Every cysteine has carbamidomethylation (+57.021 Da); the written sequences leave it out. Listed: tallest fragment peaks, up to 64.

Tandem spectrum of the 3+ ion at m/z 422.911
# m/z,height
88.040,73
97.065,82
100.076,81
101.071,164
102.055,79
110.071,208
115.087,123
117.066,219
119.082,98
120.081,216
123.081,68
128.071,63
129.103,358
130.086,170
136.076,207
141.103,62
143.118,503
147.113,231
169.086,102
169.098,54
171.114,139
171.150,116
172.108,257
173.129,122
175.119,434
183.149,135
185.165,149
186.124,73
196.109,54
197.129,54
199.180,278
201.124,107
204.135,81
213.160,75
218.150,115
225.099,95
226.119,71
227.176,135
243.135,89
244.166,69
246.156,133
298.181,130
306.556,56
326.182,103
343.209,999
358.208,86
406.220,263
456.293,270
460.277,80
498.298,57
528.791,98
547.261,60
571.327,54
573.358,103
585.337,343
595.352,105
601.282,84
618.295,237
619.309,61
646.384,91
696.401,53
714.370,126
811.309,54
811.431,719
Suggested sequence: PIRIDTDLPAR (very high)
Modified residues: none | Formula: C55H95N17O17 | Calculated mass: 1265.7092 Da | Share of listed intensity explained: 42% | Cleavages seen: 8 of 10 | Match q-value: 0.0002 | Protein: Homoserine O-acetyltransferase (metA, B0MAK1) | Species: Anaerostipes caccae | Precursor neutral mass: 1265.711 Da | Residues whose order the peaks leave open: R3-D5
Identified fragments:
| m/z | ion |
|---|---|
| 88.040 | Imm-D |
| 141.103 | int PA-CO |
| 169.098 | int PA |
| 172.108 | y3 2+ |
| 175.119 | y1 |
| 183.149 | a2 |
| 246.156 | y2 |
| 298.181 | b5 2+ |
| 326.182 | y3-NH3 |
| 343.209 | y3 |
| 406.220 | b7 2+ |
| 456.293 | y4 |
| 528.791 | y9 2+ |
| 585.337 | y10 2+ |
| 595.352 | b5 |
| 696.401 | b6 |
| 811.431 | b7 |

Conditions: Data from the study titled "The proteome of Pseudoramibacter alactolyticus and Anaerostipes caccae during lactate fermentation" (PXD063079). The study's record names Anaerostipes caccae and Pseudoramibacter alactolyticus. The sample: material: cells; time: mid-exponential phase. Proteolysis: trypsin. Precursors were fragmented using HCD; instrument: Q Exactive.